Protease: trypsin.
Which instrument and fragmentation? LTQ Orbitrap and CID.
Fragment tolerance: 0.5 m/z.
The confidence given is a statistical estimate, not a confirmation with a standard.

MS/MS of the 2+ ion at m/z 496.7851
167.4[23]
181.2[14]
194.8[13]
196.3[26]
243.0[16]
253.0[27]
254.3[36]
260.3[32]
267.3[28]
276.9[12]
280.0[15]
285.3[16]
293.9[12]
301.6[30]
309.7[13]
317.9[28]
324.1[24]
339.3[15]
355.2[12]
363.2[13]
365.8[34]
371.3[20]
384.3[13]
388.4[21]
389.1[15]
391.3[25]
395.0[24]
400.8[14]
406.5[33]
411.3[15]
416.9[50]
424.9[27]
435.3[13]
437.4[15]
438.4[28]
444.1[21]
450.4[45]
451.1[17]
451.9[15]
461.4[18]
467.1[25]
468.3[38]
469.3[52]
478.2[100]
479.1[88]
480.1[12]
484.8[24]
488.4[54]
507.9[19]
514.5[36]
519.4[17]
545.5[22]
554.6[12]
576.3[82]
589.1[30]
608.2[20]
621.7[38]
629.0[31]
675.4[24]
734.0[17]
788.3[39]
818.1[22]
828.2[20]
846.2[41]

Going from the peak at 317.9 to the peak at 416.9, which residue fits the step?
Gap: 99.0 | Match: valine (V) | Residue mass: 99.1

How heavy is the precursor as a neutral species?
991.556 Da = 2 × (m/z − 1.00728).

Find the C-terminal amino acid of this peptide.
Lysine (K)

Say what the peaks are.
mz,ion
576.3,y5
788.3,y7 +LV
468.3,y8^2 +F
317.9,b3 +GFL
416.9,b4 +V
846.2,b8
828.2,b8-H2O

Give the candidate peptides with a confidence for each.
GFLVGQIMK
Certainty: 0.98
Lower-ranked matches: -

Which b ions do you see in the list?
b3, b4 and b8.

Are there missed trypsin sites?
It has none.

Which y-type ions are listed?
y5, y7 and y8.

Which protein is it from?
Aspartyl/glutamyl-tRNA(Asn/Gln) amidotransferase subunit B (gatB, A0A2T5IMB8), residues 446 to 454.